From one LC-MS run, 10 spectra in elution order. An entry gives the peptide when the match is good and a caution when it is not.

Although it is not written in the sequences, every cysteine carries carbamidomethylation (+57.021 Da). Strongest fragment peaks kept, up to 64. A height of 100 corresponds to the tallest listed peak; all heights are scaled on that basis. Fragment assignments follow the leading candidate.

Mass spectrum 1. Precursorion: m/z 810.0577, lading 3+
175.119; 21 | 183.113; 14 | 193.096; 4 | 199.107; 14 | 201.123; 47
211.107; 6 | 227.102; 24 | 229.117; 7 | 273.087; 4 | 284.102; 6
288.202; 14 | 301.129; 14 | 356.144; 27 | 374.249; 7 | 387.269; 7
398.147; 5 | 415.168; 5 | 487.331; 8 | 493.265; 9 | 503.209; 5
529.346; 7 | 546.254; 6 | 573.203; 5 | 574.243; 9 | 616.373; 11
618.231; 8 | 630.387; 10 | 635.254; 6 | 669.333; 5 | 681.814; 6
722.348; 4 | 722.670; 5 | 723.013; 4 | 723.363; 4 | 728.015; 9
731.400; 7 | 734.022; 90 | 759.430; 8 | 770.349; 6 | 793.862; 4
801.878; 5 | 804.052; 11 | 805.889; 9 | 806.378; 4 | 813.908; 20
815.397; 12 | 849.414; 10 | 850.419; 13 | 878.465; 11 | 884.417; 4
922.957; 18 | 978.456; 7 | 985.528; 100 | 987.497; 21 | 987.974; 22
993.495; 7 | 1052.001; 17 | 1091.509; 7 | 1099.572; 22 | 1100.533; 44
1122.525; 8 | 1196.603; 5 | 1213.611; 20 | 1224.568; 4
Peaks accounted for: -
Assignment: none found

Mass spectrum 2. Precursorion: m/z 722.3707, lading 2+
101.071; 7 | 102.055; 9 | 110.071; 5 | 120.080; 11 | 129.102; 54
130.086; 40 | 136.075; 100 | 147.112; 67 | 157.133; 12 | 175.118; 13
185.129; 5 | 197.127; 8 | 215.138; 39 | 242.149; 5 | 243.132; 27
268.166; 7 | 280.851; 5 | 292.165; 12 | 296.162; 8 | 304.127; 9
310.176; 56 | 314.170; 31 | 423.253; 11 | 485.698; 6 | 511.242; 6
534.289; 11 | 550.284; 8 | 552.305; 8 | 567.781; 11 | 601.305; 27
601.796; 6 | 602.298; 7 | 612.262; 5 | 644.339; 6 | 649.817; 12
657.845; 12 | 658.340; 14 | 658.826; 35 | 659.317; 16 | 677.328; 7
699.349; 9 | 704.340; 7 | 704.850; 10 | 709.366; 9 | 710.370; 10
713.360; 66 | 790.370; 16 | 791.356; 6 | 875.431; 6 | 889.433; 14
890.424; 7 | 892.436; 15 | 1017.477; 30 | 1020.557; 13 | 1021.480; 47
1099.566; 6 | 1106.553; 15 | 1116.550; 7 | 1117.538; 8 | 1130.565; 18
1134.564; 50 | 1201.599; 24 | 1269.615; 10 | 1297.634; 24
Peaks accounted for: 101.07 = imm Q, 102.06 = a1, 129.10 = y1-H2O, 130.09 = y1-NH3, 136.08 = imm Y, 147.11 = y1, 157.13 = int LA-CO, 185.13 = int LA, 215.14 = a2, 242.15 = int IQ, 243.13 = b2, 292.17 = y2-H2O, 296.16 = b3-H2O, 310.18 = y2, 314.17 = b3, 423.25 = y3, 534.29 = y4-H2O, 552.31 = y4, 601.31 = y10^2, 657.85 = y11^2, 713.36 = parent-H2O^2, 790.37 = y6, 889.43 = y7, 892.44 = b8, 1017.48 = y8, 1021.48 = b9, 1116.55 = b10-H2O, 1117.54 = b10-NH3, 1130.57 = y9, 1134.56 = b10, 1201.60 = y10, 1297.63 = b11
Assignment: ELAIQVSEELYK with a sodium ion in place of a proton (+21.982 Da); the site is not settled [highly likely, 90%]
From protein: DEAD-box ATP-dependent RNA helicase CshA (cshA, A0ABM5M4I0)

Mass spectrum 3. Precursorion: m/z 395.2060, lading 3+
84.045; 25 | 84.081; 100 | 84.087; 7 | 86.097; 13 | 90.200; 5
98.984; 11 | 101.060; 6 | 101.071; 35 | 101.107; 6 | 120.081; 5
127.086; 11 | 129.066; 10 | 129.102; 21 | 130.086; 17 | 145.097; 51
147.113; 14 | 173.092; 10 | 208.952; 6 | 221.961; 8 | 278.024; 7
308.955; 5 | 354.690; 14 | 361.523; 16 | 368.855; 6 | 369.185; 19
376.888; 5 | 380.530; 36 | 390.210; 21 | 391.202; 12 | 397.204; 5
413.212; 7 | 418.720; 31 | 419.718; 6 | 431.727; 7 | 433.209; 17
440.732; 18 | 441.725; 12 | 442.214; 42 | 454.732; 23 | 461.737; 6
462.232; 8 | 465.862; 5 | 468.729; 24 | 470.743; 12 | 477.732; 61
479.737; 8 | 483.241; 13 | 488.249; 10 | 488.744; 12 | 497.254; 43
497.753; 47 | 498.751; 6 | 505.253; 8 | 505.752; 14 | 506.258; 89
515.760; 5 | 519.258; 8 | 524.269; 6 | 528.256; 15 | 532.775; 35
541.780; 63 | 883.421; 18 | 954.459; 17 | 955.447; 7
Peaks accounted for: 84.08 = imm K-NH3, 86.10 = imm L/I, 101.11 = imm K, 120.08 = imm F, 129.10 = y1-H2O, 130.09 = y1-NH3, 145.10 = a2, 147.11 = y1, 173.09 = b2, 361.52 = y10^3, 391.20 = b4, 397.20 = y7^2, 461.74 = y8-H2O^2, 462.23 = y8-NH3^2, 470.74 = y8^2, 497.25 = y9-H2O^2, 497.75 = y9-NH3^2, 506.26 = y9^2, 532.78 = y10-H2O^2, 541.78 = y10^2
Assignment: TAAFGIPLVEK plus a calcium ion in place of two protons (+37.947 Da), site not determined [highly likely, 90%]
From protein: DEAD-box ATP-dependent RNA helicase CshA (cshA, A0ABM5M4I0)

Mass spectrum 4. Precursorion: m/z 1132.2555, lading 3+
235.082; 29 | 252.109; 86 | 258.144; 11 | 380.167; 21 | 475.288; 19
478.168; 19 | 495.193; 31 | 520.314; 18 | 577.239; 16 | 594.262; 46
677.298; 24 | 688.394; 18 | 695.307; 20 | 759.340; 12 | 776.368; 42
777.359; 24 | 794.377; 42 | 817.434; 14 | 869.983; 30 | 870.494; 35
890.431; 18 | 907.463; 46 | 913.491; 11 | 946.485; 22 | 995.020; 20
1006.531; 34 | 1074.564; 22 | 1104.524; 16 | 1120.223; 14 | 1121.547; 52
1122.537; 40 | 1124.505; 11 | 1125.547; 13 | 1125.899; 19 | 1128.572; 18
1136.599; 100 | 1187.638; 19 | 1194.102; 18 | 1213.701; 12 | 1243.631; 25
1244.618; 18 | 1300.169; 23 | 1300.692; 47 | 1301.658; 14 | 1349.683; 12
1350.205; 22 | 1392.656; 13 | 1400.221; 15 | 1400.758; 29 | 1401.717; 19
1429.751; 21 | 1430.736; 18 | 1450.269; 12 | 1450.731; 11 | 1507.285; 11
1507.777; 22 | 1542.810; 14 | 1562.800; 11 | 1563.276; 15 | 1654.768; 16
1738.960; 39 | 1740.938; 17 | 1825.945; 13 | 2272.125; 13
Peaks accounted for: 235.08 = b2-NH3, 252.11 = b2, 258.14 = y2-NH3, 380.17 = b3, 475.29 = y4, 478.17 = b4-NH3, 495.19 = b4, 577.24 = b5-NH3, 594.26 = b5, 677.30 = b6-H2O, 688.39 = y7, 695.31 = b6, 776.37 = b7-H2O, 777.36 = b7-NH3, 794.38 = b7, 817.43 = y8, 869.98 = y16^2, 890.43 = b8-NH3, 907.46 = b8, 913.49 = y17^2, 946.49 = y9, 995.02 = y18^2, 1006.53 = b9, 1074.56 = y10, 1104.52 = b10-NH3, 1121.55 = b10, 1125.90 = parent-NH3^3, 1136.60 = y21^2, 1187.64 = y11, 1194.10 = y22^2, 1243.63 = y23^2, 1300.17 = y24^2, 1400.22 = y26^2, 1429.75 = y13, 1450.73 = b27-H2O^2, 1507.29 = y28^2, 1507.78 = y28^2 isotope, 1542.81 = y14, 1562.80 = y29-NH3^2, 1654.77 = b15, 1738.96 = y16
Assignment: NHQDVTVIVDPADYSPVLNQIKEEGGVSLQK as its M+2 isotope [almost certain, 99%]
Bond coverage: 20 of 30 | From protein: Bifunctional purine biosynthesis protein PurH (purH, A0ABM5LTC5)

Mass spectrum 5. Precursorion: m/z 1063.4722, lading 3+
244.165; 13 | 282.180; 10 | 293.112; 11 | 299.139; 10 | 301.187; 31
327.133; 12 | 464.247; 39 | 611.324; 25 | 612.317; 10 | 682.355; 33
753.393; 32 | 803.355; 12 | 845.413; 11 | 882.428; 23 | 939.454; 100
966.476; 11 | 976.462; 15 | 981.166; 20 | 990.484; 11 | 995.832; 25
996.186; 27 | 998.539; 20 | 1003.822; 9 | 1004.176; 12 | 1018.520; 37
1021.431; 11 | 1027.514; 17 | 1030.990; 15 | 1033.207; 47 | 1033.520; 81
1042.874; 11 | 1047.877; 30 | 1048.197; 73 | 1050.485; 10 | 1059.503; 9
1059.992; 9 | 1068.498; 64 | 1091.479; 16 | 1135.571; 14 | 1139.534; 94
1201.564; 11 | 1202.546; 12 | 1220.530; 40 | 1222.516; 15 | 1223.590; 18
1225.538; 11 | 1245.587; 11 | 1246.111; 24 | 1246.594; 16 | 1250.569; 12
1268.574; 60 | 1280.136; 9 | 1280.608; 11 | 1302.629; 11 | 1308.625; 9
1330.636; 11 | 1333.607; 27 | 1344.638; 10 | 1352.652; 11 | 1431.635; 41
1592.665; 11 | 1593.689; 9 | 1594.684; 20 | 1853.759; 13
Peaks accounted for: 244.17 = y2, 293.11 = int YE, 299.14 = int YY-CO, 301.19 = y3, 327.13 = int YY, 464.25 = y4, 611.32 = y5, 682.36 = y6, 753.39 = y7, 845.41 = b8, 882.43 = y8, 939.45 = y9, 976.46 = b9, 1050.49 = y10-H2O, 1068.50 = y10, 1091.48 = b10, 1139.53 = y11, 1220.53 = b11, 1250.57 = y12-H2O, 1268.57 = y12, 1333.61 = b12, 1431.64 = y13, 1592.67 = b15, 1593.69 = parent^2, 1594.68 = y14, 1853.76 = y17
Assignment: AQSMLKDAMDEIGSDYYEAEGEAAFYGPK as its M+2 isotope [almost certain, 99%]
Bond coverage: 18 of 28 | From protein: Threonine--tRNA ligase (thrS, A0ABM5LZS5)

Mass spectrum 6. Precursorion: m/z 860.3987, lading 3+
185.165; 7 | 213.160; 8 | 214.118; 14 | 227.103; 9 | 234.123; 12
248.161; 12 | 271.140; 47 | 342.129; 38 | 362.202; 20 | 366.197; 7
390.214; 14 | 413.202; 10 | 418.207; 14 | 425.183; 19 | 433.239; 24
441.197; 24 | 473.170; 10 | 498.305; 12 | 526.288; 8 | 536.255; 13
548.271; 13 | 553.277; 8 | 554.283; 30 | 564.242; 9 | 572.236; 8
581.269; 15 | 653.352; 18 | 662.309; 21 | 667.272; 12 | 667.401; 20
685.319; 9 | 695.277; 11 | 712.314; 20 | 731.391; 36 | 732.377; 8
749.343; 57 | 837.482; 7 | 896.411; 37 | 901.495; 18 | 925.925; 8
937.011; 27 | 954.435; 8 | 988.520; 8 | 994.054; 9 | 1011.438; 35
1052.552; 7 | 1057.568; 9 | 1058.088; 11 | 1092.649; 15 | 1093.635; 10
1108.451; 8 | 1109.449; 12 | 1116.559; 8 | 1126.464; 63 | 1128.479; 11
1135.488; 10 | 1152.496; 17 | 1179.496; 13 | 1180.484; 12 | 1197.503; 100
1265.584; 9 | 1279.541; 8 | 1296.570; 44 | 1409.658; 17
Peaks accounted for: 185.17 = int VL-CO, 213.16 = int VL, 214.12 = int VN, 227.10 = int PE, 248.16 = y2, 271.14 = b3, 342.13 = int PED, 362.20 = y3, 390.21 = a4, 418.21 = b4, 425.18 = int NFY, 433.24 = y4, 441.20 = int PEDV, 548.27 = y5, 553.28 = a5, 554.28 = int PEDVL, 564.24 = b5-NH3, 581.27 = b5, 653.35 = int PEDVLV, 662.31 = y6, 749.34 = y7, 896.41 = y8, 1011.44 = y9, 1108.45 = y10-H2O, 1109.45 = y10-NH3, 1126.46 = y10, 1179.50 = y11-H2O, 1180.48 = y11-NH3, 1197.50 = y11, 1279.54 = y12-NH3, 1296.57 = y12, 1409.66 = y13
Assignment: GVNFYM[Oxidation]PEDVLVADDFSNDANTK as its M+2 isotope [about even, 60%]; GVNFYMP[Oxidation]EDVLVADDFSNDANTK as its M+2 isotope [less likely, 30%]
From protein: Phosphoglycerate kinase (pgk, A0ABM5M189)

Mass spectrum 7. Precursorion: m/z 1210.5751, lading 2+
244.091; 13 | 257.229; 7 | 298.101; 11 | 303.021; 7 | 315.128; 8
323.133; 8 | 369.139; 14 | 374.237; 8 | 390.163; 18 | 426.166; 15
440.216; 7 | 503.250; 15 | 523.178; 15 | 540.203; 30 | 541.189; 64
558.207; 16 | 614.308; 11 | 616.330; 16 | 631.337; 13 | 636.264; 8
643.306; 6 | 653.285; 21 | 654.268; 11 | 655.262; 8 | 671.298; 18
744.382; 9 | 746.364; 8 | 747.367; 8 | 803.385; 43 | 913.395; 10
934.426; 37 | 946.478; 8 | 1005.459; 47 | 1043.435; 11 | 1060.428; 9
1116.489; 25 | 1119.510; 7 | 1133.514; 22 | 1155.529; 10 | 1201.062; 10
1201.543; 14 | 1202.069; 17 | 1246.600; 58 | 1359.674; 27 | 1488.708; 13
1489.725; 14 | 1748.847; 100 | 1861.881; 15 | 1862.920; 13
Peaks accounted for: 244.09 = int DQ, 298.10 = b3-NH3, 315.13 = b3, 369.14 = b4-NH3, 374.24 = y3, 390.16 = int PYE, 503.25 = int LPYE, 540.20 = b6-H2O, 541.19 = b6-NH3, 558.21 = b6, 614.31 = y5-NH3, 616.33 = int PYEIL, 631.34 = y5, 653.29 = b7-H2O, 654.27 = b7-NH3, 671.30 = b7, 744.38 = int PYEILQ, 746.36 = y6, 747.37 = y6 isotope, 803.39 = y7, 913.40 = b9-H2O, 934.43 = y8, 1005.46 = y9, 1043.44 = b10-NH3, 1116.49 = y10-NH3, 1133.51 = y10, 1155.53 = b11-H2O, 1201.06 = parent-H2O^2, 1201.54 = parent-NH3^2, 1246.60 = y11, 1359.67 = y12, 1488.71 = y13, 1748.85 = y15
Assignment: QGEAGDLPYEILQAMGDQENIK as its M+1 isotope [almost certain, 99%]
Bond coverage: 13 of 21 | From protein: PTS system glucose-specific transporter subunit IICBA (BATR1942_04710, A0ABM5LVL4)

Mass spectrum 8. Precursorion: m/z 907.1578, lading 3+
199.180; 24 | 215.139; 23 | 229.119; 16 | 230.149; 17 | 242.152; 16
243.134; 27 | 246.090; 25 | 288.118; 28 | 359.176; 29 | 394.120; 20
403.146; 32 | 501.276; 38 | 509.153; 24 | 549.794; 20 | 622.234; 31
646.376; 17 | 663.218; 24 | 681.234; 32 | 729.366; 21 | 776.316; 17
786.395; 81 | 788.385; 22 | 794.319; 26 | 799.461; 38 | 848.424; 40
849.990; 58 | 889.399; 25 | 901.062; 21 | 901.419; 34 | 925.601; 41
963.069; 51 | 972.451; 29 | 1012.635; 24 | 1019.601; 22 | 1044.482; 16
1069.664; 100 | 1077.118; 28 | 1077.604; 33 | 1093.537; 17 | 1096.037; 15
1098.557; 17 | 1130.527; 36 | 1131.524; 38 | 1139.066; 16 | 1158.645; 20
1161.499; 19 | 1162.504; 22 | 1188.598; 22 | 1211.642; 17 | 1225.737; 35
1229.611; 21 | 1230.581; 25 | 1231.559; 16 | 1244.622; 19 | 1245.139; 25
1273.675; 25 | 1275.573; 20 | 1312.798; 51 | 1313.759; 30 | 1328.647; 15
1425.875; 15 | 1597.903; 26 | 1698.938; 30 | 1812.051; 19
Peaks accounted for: 215.14 = int LT, 229.12 = int DL, 288.12 = b3, 403.15 = b4, 509.15 = int DDYD, 663.22 = b6-H2O, 681.23 = b6, 776.32 = b7-H2O, 794.32 = b7, 799.46 = y16^2, 849.99 = y17^2, 889.40 = b8-H2O, 925.60 = y8, 963.07 = y19^2, 1012.64 = y9, 1019.60 = y20^2, 1069.66 = y10, 1077.12 = y21^2, 1158.65 = y22^2, 1225.74 = y12, 1273.68 = y24^2, 1275.57 = b12-H2O, 1312.80 = y13, 1425.88 = y14, 1597.90 = y16, 1698.94 = y17, 1812.05 = y18
Assignment: TADDYDLILTGDLSGVGSPIVKDLLK as its M+1 isotope [almost certain, 99%]
Bond coverage: 15 of 25 | From protein: Stage V sporulation protein AD (BATR1942_09985, A0ABM5LYG5)

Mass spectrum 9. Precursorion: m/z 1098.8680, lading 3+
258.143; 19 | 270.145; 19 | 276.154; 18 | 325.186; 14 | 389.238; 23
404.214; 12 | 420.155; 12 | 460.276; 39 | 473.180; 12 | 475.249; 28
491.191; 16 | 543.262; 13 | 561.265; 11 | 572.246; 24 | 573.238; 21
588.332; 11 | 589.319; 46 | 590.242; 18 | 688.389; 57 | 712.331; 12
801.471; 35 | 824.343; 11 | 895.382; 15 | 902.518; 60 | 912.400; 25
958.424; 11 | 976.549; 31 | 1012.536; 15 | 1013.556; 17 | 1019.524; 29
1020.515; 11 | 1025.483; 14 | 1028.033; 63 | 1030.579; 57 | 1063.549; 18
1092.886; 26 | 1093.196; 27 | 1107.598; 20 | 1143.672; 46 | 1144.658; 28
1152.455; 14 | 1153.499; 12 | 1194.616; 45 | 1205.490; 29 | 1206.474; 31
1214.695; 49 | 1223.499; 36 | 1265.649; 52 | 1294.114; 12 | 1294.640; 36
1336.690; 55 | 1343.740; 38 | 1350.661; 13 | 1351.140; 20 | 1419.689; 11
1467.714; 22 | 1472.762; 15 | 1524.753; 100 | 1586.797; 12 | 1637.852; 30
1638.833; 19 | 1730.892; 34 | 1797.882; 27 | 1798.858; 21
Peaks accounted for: 1019.52 = b9, 1294.11 = y23^2, 1350.66 = y24^2
Assignment: QMPVHILAEAAYSIEEEMAATPADFFVRR as its M+2 isotope [about even, 40%]; Q[Deamidated]MPVHILAEAAYSIEEEMAATPADFFVRR as its M+1 isotope [less likely, 20%]; something unlisted [about even, 40%]

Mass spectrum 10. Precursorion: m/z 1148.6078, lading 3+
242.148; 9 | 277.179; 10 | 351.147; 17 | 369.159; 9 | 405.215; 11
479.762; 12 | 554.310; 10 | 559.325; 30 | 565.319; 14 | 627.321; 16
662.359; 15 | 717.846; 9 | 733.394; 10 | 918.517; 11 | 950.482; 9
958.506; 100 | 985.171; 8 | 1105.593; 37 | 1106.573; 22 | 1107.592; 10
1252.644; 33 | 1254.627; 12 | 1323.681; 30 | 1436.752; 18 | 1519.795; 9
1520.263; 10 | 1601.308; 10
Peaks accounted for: 242.15 = b2, 405.22 = b3, 479.76 = y8^2, 662.36 = y5, 733.39 = y6, 958.51 = y8, 1252.64 = y10, 1323.68 = y11, 1436.75 = y12, 1519.80 = y26^2, 1601.31 = y27^2
Assignment: QLYSFSIQAIEQN[Deamidated]LKELLAFFPQAPIYNR as its M+1 isotope [about even, 60%]; QLYSFSIQAIEQ[Deamidated]NLKELLAFFPQAPIYNR as its M+1 isotope [less likely, 15%]; QLYSFSIQ[Deamidated]AIEQNLKELLAFFPQAPIYNR as its M+1 isotope [less likely, 15%]
From protein: Spore coat protein F (BATR1942_18365, A0ABN3ZF13)

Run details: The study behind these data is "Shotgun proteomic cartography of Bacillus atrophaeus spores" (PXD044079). The sample material stems from Bacillus atrophaeus ATCC 9372. Recorded for this sample: strain: ATCC 9372; material: spores; extract: SDS-PAGE single band, trypsin digest. The protease used was trypsin. Instrument | Q Exactive HF.